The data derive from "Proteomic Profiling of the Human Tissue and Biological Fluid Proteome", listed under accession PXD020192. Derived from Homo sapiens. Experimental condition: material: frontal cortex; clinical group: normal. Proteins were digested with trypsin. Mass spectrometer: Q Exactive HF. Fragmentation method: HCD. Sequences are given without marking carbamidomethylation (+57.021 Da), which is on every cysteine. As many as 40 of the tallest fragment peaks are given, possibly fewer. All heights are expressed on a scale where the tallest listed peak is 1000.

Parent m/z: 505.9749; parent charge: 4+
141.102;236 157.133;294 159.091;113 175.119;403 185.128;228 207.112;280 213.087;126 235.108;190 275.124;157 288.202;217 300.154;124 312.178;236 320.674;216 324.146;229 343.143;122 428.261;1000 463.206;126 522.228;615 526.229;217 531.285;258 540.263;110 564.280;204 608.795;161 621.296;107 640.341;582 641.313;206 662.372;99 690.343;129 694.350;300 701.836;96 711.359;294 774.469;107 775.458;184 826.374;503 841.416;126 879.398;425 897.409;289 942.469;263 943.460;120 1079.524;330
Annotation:
* 175.119 = y1
* 463.206 = y3
* 526.229 = b9++
Top candidate: FQSHLGHEDLFSCCQR
Probability correct: 60%